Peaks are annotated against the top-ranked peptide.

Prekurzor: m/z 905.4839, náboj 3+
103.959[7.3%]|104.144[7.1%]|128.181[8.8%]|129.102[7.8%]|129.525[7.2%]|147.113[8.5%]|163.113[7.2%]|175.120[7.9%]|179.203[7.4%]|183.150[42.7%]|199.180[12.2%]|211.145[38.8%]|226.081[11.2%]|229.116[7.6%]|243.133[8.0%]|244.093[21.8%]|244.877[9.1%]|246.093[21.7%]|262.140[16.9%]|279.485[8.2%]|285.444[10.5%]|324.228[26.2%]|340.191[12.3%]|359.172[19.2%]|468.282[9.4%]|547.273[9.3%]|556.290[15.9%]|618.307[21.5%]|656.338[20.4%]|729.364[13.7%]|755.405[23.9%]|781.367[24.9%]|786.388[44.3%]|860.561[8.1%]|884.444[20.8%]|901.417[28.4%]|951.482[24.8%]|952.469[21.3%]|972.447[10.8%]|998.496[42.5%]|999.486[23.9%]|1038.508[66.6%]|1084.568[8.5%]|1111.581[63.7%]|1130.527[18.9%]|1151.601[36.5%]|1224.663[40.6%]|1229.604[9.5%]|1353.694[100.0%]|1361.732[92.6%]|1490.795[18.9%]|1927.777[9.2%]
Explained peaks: 147.113 is y1 +K, 262.140 is y2 +D, 547.273 is y5 +GDI, 618.307 is y6 +A, 781.367 is y7 +Y, 951.482 is y9 +GI, 1038.508 is y10 +S, 1151.601 is y11 +L, 1361.732 is y13 +PL, 1490.795 is y14 +E, 656.338 is b6, 755.405 is b7 +V, 884.444 is b8 +E, 998.496 is b9 +N, 1111.581 is b10 +L, 556.290 is b10(2+), 1224.663 is b11 +I, 1353.694 is b12 +E, 1084.568 is b20(2+), 129.102 is y1-H2O, 183.150 is internal-PL-CO, 211.145 is internal-PL, 226.081 is internal-EN-H2O, 243.133 is internal-IE, 244.093 is internal-EN, 324.228 is internal-PLL, 468.282 is internal-PLLSG
Candidates, best first: {"RVGDEVVENLIEPLLSGIYAGDIDK": "confident"}
Modifications: none
Chemical formula: C120H196N30O41
Precursor error: +4.6 ppm
Cleavages seen: 15 of 24
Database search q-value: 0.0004
From protein: Coproporphyrinogen III oxidase (cgoX, P32397)
Residues: 159-183

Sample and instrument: In terms of species, the sample is from Bacillus subtilis subsp. subtilis str. 168. Protein cleavage by trypsin. Measurements were performed with Q Exactive as the instrument.